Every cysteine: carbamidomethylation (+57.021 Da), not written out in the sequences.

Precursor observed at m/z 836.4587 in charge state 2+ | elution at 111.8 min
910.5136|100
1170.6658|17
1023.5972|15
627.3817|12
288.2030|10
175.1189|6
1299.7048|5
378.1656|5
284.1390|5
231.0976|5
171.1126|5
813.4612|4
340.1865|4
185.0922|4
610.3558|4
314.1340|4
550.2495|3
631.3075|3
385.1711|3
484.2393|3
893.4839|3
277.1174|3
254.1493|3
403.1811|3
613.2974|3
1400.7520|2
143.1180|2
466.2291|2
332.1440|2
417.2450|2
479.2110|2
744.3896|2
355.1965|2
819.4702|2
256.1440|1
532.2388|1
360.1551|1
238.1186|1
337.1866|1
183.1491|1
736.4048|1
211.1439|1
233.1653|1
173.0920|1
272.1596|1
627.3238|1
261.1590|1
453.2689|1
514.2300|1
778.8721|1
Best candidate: VATTEFIPWPIEIR
Probability correct: 0.99
Also possible: none found
Matched intensity: 91%
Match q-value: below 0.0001
Order not fixed by the main ion series: V1-A2, P10-I11
Peak identities: a2 (143.1180); b2 (171.1126); int AT (173.0920); y1 (175.1189); int IP-CO (183.1491); int IP (211.1439); int TE (231.0976); int FI-CO (233.1653); b3-H2O (254.1493); int PW-CO (256.1440); int FI (261.1590); b3 (272.1596); int EF (277.1174); int PW (284.1390); y2 (288.2030); int TTE-H2O (314.1340); int TTE (332.1440); int PIE (340.1865); b4-H2O (355.1965); int TEF-H2O (360.1551); int TEF (378.1656); int ATTE (403.1811); y3 (417.2450); int PIEI (453.2689); int TTEF (479.2110); b5-H2O (484.2393); y5-NH3 (610.3558); y5 (627.3817); b6-H2O (631.3075); int PWPIEI (736.4048); b7-H2O (744.3896); y6 (813.4612); y7-NH3 (893.4839); y7 (910.5136); y8 (1023.5972); y9 (1170.6658); y10 (1299.7048); y11 (1400.7520)

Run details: The biological source of the sample is Cajanus cajan. The sample: material: leaf. Proteins were proteolysed with trypsin. Spectra were acquired on Q Exactive HF.